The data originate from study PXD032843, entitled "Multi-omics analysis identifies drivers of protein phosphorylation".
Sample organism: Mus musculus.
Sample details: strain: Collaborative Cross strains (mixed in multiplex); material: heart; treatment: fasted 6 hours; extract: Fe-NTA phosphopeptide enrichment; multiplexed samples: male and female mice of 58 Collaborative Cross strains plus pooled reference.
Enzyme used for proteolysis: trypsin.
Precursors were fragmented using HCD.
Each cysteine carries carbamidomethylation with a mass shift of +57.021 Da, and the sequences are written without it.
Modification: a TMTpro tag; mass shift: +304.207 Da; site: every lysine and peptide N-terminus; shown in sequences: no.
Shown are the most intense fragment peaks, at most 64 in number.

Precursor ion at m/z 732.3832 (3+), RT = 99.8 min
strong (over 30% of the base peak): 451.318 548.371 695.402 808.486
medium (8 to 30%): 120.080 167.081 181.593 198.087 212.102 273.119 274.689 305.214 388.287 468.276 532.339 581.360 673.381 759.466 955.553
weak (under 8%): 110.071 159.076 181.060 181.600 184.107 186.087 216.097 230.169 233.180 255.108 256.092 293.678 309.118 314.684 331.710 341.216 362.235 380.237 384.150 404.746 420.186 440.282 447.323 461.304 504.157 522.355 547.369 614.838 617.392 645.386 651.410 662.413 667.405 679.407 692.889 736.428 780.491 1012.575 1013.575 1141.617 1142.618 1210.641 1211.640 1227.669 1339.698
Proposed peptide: YLNIFGES[+79.9663]QPNPK, 99%
Modifications: phosphorylation on S8
Formula: C85[13C]14H154N19[15N]4O30P
Monoisotopic mass: 2194.1321 Da
Bond coverage: 11 of 12
From protein: Electrogenic aspartate/glutamate antiporter SLC25A13, mitochondrial (Slc25a13, Q9QXX4)
Protein positions: 44-56
Organism: Mus musculus
Residues whose order the peaks leave open: S8-Q9
Assigned peaks: y1 +K = 451.318, y2 +P = 548.371, y2^2+ = 274.689, y3 +N = 662.413, y3^2+ = 331.710, y4 +P = 759.466, y4^2+ = 380.237, b1 +Y = 468.276, b2 +L = 581.360, b3 +N = 695.402, b4 +I = 808.486, b5 +F = 955.553, b6 +G = 1012.575, b7 +E = 1141.617, y3-17 = 645.386, y8-98 = 1142.618, b8-98 = 1210.641, a1 = 440.282, a3 = 667.405, a4 = 780.491, PN-28 internal = 184.107, PN internal = 212.102, LNI internal = 341.216, imm F = 120.080, whole tag = 305.214, b6 isotope = 1013.575, b8-98 isotope = 1211.640